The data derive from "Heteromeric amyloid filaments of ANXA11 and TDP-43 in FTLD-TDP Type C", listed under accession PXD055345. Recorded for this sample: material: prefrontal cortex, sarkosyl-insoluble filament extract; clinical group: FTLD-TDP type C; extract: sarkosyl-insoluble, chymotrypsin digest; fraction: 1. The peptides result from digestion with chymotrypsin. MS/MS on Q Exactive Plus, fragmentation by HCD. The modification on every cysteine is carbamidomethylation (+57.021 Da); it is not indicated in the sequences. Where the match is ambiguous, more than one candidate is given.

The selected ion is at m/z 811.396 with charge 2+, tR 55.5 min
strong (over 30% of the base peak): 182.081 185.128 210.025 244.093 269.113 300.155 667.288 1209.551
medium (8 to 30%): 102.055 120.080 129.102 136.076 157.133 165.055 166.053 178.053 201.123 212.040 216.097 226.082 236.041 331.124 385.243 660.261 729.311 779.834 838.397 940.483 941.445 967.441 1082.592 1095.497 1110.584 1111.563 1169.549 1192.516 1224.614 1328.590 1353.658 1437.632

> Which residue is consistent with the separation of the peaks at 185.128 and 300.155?
A difference of 115.027 is observed; it matches aspartate (D), residue mass 115.027.

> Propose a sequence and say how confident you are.
LADINQERGINESY [firm, 99%]

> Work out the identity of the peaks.
300.155 [b3] | 1209.551 [y10] | 182.081 [y1] | 269.113 [y2] | 244.093 [int NE] | 185.128 [b2] | 136.076 [imm Y] | 157.133 [a2] | 967.441 [y8] | 1437.632 [y12] | 1110.584 [b10] | 331.124 [int NES] | 1082.592 [a10] | 1095.497 [y9] | 1224.614 [b11] | 838.397 [y7] | 216.097 [int NE-28] | 102.055 [imm E] | 1353.658 [b12] | 940.483 [b8] | 226.082 [int NE-18] | 1192.516 [y10-17]

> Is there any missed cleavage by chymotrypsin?
1 found, after L1.

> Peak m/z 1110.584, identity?
m/z 1110.584 is b10: the first 10 residues (LADINQERGI), charge 1+.